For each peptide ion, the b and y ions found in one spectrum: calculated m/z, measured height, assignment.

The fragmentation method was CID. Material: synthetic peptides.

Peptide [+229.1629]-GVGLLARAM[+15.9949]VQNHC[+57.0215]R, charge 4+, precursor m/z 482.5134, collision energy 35
236.608	20.0 y_3^2
335.150	50.0 y_2
386.260	20.0 b_2
396.522	90.0 y_9^3
443.282	60.0 b_3
448.798	20.0 b_7^2
457.896	30.0 y_11^3
472.209	40.0 y_3
484.316	10.0 b_8^2
495.591	20.0 y_12^3
516.229	20.0 y_8^2
531.635	20.0 b_13^3
556.366	90.0 b_4
557.834	100.0 b_9^2
584.978	20.0 b_14^3
586.251	100.0 y_4
594.280	20.0 y_9^2
607.368	80.0 b_10^2
629.798	50.0 y_10^2
669.450	20.0 b_5
671.397	40.0 b_11^2
686.340	40.0 y_11^2
714.310	10.0 y_5
728.419	40.0 b_12^2

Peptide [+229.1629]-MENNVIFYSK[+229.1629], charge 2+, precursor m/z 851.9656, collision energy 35
361.211	14.0 b_1
376.276	17.0 y_1
463.308	35.0 y_2
490.253	22.0 b_2
604.296	12.0 b_3
626.371	50.0 y_3
718.339	55.0 b_4
773.440	100.0 y_4
817.408	80.0 b_5
886.524	75.0 y_5
930.492	68.0 b_6
985.592	22.0 y_6
1077.560	42.0 b_7
1099.635	15.0 y_7
1213.678	27.0 y_8
1240.623	22.0 b_8
1327.655	10.0 b_9
1342.720	20.0 y_9

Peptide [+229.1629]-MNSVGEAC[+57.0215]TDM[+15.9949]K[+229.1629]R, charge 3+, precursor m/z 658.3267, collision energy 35
340.210	66.7 y_3^2
532.377	66.7 y_2
563.781	100.0 y_7^2
847.418	66.7 b_6

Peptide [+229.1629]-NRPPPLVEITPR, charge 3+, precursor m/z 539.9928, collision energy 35
175.119	4.0 y_1
250.661	12.0 b_2^2
272.172	8.0 y_2
299.187	2.0 b_3^2
308.177	1.0 y_5^2
344.213	6.0 b_1
347.714	8.0 b_4^2
373.219	14.0 y_3
396.240	8.0 b_5^2
452.782	19.0 b_6^2
462.779	18.0 y_8^2
486.303	37.0 y_4
500.314	23.0 b_2
502.316	24.0 b_7^2
511.306	37.0 y_9^2
559.832	13.0 y_10^2
566.837	100.0 b_8^2
597.367	5.0 b_3
615.346	29.0 y_5
623.379	37.0 b_9^2
637.883	7.0 y_11^2
673.903	49.0 b_10^2
694.420	10.0 b_4
714.414	25.0 y_6
722.430	15.0 b_11^2
827.499	9.0 y_7
904.557	4.0 b_6
924.551	18.0 y_8
1003.625	2.0 b_7
1021.604	2.0 y_9
1118.657	12.0 y_10
1132.668	3.0 b_8

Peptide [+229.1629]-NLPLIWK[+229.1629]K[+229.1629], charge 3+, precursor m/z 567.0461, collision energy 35
344.213	22.0 b_1
367.270	4.0 y_2^2
376.276	12.0 y_1
457.297	30.0 b_2
460.310	22.0 y_3^2
516.852	16.0 y_4^2
554.350	2.0 b_3
573.394	2.0 y_5^2
621.921	100.0 y_6^2
662.431	10.0 b_7^2
667.434	11.0 b_4
678.463	23.0 y_7^2
733.534	6.0 y_2
780.518	10.0 b_5
919.613	9.0 y_3
966.597	2.0 b_6
1032.697	2.0 y_4
1242.834	1.0 y_6

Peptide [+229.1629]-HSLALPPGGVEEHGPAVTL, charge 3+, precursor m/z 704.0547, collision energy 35
233.150	4.0 y_2
319.695	3.0 b_4^2
376.237	5.0 b_5^2
424.763	6.0 b_6^2
530.311	1.0 b_9^2
557.329	1.0 y_6
579.845	3.0 b_10^2
638.382	7.0 b_4
644.367	2.0 b_11^2
680.349	100.0 y_14^2
736.891	2.0 y_15^2
751.466	51.0 b_5
777.417	1.0 b_13^2
805.928	1.0 b_14^2
889.973	8.0 b_16^2
939.507	58.0 b_17^2
952.473	2.0 y_9
990.031	3.0 b_18^2
1262.638	4.0 y_13
1359.690	3.0 y_14

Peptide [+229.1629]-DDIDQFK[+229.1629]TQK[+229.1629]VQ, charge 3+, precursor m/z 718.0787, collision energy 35
345.197	17.0 b_1
460.224	39.0 b_2
573.308	7.0 b_3
595.387	12.0 y_6^2
603.403	9.0 y_3
660.864	36.0 b_7^2
668.921	51.0 y_7^2
688.335	100.0 b_4
731.461	6.0 y_4
732.951	74.0 y_8^2
775.417	12.0 b_9^2
790.464	7.0 y_9^2
816.394	11.0 b_5
832.509	18.0 y_5
847.006	29.0 y_10^2
904.520	26.0 y_11^2
954.046	5.0 b_10^2
963.462	6.0 b_6
1003.580	3.0 b_11^2
1189.767	2.0 y_6
1320.720	1.0 b_7

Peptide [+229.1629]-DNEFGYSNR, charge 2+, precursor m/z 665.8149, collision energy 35
289.162	4.0 y_2
345.197	56.0 b_1
376.194	7.0 y_3
459.240	21.0 b_2
539.257	8.0 y_4
588.283	92.0 b_3
596.279	24.0 y_5
735.351	41.0 b_4
743.347	100.0 y_6
792.373	65.0 b_5
872.390	16.0 y_7
955.436	65.0 b_6
986.433	94.0 y_8
1042.468	26.0 b_7
1156.511	41.0 b_8

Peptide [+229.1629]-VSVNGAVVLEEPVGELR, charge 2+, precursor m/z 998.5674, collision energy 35
329.239	1.0 b_1
416.271	2.0 b_2
417.246	31.0 y_3
515.339	2.0 b_3
655.869	4.0 y_12^2
741.402	5.0 y_14^2
1197.704	74.0 b_10
1239.694	45.0 y_11
1310.731	24.0 y_12
1326.747	100.0 b_11
1367.753	49.0 y_13
1423.799	2.0 b_12
1481.796	70.0 y_14
1522.868	11.0 b_13
1579.889	3.0 b_14
1580.864	23.0 y_15
1667.896	85.0 y_16
1708.932	25.0 b_15
1822.016	16.0 b_16